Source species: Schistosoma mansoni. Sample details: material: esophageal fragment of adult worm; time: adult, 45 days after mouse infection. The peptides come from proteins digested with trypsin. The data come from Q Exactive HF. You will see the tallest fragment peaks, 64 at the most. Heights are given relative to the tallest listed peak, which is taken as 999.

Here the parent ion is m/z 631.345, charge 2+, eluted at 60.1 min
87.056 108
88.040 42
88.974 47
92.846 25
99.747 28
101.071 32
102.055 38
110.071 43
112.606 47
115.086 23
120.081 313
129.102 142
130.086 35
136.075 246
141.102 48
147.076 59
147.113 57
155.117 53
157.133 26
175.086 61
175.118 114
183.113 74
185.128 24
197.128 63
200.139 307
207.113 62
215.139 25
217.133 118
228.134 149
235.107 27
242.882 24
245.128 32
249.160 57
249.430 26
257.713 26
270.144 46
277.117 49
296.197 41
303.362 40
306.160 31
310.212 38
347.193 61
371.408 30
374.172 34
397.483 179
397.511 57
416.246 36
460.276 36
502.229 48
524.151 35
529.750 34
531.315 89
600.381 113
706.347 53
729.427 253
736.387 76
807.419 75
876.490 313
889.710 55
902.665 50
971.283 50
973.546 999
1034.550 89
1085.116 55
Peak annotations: [(147.113, "y1 +K"), (347.193, "y3 +AE"), (460.276, "y4 +I"), (736.387, "y6 +FE"), (807.419, "y7 +A"), (1034.550, "y9 +NL"), (228.134, "b2 +NL"), (129.102, "y1-18"), (130.086, "y1-17"), (87.056, "a1"), (200.139, "a2"), (102.055, "imm(E)"), (120.081, "imm(F)")]
Top hit: NLNLAFEIAEK
Estimated confidence: confident
Close rivals: nothing close
Mods: none
Intensity explained: 26%
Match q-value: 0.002
Protein match: Putative alpha-actinin (G4VBW4)
Organism: Schistosoma mansoni
Neutral mass: 1260.675 Da
Order taken from the database: N1-L2, N3-L4, F6-E7, A9-E10